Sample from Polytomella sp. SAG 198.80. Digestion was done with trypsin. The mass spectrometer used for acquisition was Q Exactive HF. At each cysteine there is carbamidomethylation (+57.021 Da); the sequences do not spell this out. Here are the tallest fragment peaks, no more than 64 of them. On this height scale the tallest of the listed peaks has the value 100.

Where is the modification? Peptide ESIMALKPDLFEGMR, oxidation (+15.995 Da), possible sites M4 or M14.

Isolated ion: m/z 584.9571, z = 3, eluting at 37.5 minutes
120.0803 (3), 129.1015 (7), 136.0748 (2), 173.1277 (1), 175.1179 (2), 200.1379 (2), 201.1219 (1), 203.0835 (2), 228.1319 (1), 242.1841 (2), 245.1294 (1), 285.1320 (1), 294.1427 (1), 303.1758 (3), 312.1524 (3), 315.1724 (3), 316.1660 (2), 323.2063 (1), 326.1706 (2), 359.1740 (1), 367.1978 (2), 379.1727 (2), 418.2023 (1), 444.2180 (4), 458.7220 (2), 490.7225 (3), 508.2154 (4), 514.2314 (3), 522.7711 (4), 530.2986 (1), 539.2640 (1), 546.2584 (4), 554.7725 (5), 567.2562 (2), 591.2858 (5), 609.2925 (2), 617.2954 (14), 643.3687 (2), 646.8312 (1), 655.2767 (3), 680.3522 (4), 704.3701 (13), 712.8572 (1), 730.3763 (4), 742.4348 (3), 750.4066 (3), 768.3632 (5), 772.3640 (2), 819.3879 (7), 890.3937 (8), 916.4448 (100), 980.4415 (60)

It is M14, and not M4, that fits y9^2 at 554.7725, y6 at 768.3632 and y8 at 980.4415. The modification is assigned to M14: ESIMALKPDLFEGM[Oxidation]R.

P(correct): 99%
Ion assignments: 175.1179 is y1; 379.1727 is y3; 508.2154 is y4; 655.2767 is y5; 768.3632 is y6; 980.4415 is y8; 490.7225 is y8^2; 554.7725 is y9^2; 646.8312 is y11^2; 315.1724 is y3-64; 444.2180 is y4-64; 591.2858 is y5-64; 704.3701 is y6-64; 819.3879 is y7-64; 916.4448 is y8-64; 458.7220 is y8-64^2; 522.7711 is y9-64^2; 546.2584 is y9-17^2; 312.1524 is b3-18; 514.2314 is b5-18; 316.1660 is int(IMA); 326.1706 is int(PDL); 120.0803 is imm F